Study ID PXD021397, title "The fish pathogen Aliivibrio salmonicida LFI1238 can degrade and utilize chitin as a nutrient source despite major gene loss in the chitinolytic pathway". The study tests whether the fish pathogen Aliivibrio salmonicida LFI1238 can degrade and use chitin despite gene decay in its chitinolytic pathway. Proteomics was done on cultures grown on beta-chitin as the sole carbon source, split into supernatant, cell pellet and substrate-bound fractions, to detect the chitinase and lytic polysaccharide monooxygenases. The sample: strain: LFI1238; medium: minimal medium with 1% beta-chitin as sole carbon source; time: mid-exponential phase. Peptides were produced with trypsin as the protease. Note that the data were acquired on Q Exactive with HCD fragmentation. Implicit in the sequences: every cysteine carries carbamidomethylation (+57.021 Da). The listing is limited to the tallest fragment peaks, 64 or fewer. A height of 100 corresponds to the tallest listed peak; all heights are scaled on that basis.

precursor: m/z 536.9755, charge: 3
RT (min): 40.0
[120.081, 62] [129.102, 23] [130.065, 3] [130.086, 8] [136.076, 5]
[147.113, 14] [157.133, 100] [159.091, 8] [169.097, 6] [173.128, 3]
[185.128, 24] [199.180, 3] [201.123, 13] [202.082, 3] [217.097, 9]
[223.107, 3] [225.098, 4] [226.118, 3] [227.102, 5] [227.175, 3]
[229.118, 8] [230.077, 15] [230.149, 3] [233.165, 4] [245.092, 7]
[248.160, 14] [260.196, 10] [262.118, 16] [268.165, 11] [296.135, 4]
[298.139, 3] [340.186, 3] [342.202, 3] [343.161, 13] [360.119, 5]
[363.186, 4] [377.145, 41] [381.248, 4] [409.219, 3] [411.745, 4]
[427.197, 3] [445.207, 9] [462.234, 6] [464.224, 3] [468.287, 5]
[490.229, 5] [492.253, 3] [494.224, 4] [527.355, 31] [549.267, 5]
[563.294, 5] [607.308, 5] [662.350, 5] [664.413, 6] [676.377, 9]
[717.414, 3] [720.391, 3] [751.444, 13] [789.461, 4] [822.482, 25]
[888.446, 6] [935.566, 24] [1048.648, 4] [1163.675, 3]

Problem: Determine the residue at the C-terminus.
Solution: Lysine, written K.

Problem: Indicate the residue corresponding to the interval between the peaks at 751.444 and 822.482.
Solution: The match is alanine (A): gap 71.038, residue mass 71.037.

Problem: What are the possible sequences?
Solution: AIFNDILASHPAVLK
Confidence in the match: confident, 99%

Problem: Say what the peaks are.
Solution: 120.08 [F immonium] | 129.10 [y1-H2O] | 130.09 [y1-NH3] | 147.11 [y1] | 157.13 [a2] | 169.10 [internal-PA] | 185.13 [b2] | 199.18 [internal-IL-CO] | 202.08 [internal-ND-CO] | 225.10 [internal-SH] | 227.18 [internal-IL] | 229.12 [internal-DI] | 230.08 [internal-ND] | 260.20 [y2] | 262.12 [internal-FN] | 268.17 [internal-PAV] | 296.14 [internal-ASH] | 342.20 [internal-DIL] | 343.16 [internal-NDI] | 377.15 [internal-FND] | 381.25 [internal-PAVL] | 409.22 [internal-LASH] | 411.75 [y8^2] | 468.29 [y9^2] | 490.23 [internal-IFND] | 527.36 [y5] | 664.41 [y6] | 751.44 [y7] | 822.48 [y8] | 935.57 [y9] | 1048.65 [y10] | 1163.68 [y11]
Probably co-isolated: ISYKDIPELWDTK, charge 3, m/z 536.62; its peaks: 201.12 [b2] | 248.16 [y2] | 363.19 [y3] | 549.27 [y4] | 607.31 [b5] | 662.35 [y5] | 720.39 [b6] | 888.45 [y7]